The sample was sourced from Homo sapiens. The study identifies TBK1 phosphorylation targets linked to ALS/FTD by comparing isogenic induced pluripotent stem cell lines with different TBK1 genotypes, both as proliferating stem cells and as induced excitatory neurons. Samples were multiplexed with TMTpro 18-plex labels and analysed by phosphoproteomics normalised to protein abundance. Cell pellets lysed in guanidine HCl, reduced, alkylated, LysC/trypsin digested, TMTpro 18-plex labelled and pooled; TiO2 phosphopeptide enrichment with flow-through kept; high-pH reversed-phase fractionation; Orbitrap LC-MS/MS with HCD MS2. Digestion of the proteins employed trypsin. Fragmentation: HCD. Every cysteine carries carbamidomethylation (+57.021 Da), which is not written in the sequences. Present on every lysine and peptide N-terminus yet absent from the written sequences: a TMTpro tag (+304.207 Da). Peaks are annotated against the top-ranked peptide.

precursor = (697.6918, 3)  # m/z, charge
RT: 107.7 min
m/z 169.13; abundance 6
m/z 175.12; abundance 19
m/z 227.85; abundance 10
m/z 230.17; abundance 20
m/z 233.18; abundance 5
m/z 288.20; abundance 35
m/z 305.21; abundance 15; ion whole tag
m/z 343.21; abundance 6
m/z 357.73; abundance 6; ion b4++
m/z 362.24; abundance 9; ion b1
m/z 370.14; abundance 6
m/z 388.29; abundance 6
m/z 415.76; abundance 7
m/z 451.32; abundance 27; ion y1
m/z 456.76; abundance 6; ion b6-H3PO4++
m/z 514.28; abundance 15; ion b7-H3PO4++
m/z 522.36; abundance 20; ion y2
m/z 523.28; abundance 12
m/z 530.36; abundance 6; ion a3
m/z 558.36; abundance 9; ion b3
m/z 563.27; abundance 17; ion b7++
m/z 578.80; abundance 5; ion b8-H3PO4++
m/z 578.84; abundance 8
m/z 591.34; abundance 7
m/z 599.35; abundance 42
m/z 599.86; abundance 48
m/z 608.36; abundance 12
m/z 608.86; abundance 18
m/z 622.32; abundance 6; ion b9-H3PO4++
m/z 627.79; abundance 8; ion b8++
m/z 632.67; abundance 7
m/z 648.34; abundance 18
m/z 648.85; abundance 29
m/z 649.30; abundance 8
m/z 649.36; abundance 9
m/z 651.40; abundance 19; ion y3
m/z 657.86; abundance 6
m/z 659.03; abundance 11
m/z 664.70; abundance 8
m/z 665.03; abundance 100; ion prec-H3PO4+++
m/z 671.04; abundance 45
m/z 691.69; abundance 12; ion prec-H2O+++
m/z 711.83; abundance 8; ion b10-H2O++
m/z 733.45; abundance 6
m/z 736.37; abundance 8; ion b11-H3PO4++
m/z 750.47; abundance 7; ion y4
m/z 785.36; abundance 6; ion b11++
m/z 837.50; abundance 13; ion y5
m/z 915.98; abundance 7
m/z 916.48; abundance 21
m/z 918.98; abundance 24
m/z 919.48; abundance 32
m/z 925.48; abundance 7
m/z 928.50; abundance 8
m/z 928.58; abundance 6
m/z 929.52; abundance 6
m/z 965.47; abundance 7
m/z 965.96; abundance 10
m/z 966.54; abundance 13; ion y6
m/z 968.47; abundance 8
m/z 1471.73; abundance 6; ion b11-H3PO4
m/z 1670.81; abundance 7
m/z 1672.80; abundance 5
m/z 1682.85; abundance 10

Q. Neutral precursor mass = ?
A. The m/z less the proton mass (1.00728), all multiplied by 3, is 2090.054 Da.

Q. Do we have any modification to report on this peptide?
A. Yes, the peptide bears phosphorylation on S5.

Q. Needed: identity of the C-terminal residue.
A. Lysine (K).

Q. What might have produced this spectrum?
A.
#1 GPVRS[+79.9663]EDESVEAK (99%)

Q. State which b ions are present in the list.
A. b1, b3, b4, b7, b8 and b11.

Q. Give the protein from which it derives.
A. Histone-lysine N-methyltransferase 2B (KMT2B, Q9UMN6), residues 840 to 852.

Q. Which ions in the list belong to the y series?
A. y1, y2, y3, y4, y5 and y6.